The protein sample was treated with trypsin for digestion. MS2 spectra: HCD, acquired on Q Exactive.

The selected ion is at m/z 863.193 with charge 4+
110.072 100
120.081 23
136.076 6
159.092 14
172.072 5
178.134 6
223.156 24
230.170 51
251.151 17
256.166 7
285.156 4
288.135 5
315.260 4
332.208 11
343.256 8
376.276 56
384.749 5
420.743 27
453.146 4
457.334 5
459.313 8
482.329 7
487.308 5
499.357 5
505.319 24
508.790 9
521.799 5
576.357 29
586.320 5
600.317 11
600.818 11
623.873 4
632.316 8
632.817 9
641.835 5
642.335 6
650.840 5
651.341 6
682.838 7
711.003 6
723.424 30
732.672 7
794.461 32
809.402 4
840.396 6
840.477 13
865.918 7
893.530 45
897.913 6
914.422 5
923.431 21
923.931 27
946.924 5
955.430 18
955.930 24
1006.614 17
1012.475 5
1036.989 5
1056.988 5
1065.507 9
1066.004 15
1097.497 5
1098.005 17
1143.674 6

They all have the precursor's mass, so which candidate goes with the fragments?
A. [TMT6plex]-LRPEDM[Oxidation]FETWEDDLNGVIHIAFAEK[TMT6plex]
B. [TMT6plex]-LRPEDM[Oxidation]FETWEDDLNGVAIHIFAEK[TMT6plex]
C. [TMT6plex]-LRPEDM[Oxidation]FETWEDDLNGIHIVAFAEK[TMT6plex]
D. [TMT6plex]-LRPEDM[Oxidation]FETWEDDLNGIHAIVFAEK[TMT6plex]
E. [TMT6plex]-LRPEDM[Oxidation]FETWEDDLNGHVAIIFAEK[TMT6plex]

Result: C, [TMT6plex]-LRPEDM[Oxidation]FETWEDDLNGIHIVAFAEK[TMT6plex].

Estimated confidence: confident, 99%
Marked peaks:
110.072  imm. H
120.081  imm. F
159.092  imm. W
172.072  internal-NG
223.156  internal-IH-CO
230.170  tag ion
251.151  internal-IH
285.156  internal-LNG
288.135  internal-TW
315.260  a1
343.256  b1
376.276  y1
420.743  b5++
482.329  b2-NH3
487.308  y2-H2O
499.357  b2
505.319  y2
576.357  y3
632.316  b8++
632.817  b8++ isotope
682.838  b9++
723.424  y4
794.461  y5
840.396  b11++
840.477  b5
893.530  y6
897.913  b12++
955.430  b13++
955.930  b13++ isotope
1006.614  y7
1097.497  b16++
1143.674  y8